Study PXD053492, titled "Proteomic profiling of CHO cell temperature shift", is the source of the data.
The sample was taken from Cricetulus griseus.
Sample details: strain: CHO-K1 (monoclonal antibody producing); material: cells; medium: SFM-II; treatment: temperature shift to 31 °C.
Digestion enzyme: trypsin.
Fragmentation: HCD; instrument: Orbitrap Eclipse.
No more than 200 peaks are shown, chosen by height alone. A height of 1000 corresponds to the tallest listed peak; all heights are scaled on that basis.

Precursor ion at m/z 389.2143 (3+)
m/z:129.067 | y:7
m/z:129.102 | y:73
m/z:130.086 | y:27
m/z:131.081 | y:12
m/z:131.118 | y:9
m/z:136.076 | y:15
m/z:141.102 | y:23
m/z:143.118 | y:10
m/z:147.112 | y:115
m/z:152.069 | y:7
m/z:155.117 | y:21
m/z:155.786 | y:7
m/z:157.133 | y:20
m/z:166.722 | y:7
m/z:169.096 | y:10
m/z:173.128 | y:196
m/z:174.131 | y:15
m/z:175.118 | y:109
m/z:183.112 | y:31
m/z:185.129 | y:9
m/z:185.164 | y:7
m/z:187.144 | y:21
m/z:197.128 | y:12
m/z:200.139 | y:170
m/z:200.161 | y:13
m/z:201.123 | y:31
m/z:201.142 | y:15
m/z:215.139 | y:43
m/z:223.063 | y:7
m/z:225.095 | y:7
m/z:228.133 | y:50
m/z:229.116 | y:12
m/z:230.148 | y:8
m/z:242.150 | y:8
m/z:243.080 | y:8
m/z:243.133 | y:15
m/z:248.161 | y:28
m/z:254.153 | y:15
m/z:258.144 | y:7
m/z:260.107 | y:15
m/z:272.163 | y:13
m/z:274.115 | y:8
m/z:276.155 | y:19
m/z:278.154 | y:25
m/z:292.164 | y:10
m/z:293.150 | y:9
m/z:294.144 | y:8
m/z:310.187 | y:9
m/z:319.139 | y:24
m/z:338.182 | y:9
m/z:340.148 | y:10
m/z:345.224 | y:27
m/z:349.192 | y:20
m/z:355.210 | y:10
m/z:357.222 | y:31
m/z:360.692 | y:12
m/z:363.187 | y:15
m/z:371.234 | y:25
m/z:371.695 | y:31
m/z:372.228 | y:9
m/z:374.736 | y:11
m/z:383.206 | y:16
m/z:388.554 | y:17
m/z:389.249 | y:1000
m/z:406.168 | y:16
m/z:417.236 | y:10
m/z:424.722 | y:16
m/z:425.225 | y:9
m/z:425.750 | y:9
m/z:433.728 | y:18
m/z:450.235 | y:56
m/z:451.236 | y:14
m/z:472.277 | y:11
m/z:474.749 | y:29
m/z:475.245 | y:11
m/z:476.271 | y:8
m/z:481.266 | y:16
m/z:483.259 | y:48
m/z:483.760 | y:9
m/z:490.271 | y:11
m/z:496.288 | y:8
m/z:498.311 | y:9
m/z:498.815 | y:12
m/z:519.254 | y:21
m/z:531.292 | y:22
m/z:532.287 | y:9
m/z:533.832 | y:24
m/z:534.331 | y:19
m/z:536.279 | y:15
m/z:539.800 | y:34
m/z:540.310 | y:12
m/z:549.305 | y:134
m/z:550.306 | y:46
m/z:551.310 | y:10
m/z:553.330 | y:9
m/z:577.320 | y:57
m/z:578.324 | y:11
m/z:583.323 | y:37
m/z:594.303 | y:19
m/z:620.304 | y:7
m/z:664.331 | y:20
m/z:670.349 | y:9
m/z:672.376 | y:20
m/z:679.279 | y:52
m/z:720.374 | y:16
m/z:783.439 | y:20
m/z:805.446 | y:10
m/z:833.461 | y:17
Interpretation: LIQNGGHLDAK
Assignment confidence: toss-up, 40%
Neutral mass: 1164.621 Da
Marked peaks:
129.102 → y1-H2O
130.086 → y1-NH3
147.112 → y1
200.139 → y2-H2O
201.123 → y2-NH3
201.142 → y2-H2O isotope
292.164 → y5^2+
349.192 → y7^2+
360.692 → b7^2+
383.206 → precursor-H2O^3+
417.236 → b8^2+
474.749 → b9^2+
583.323 → b6
720.374 → b7
833.461 → b8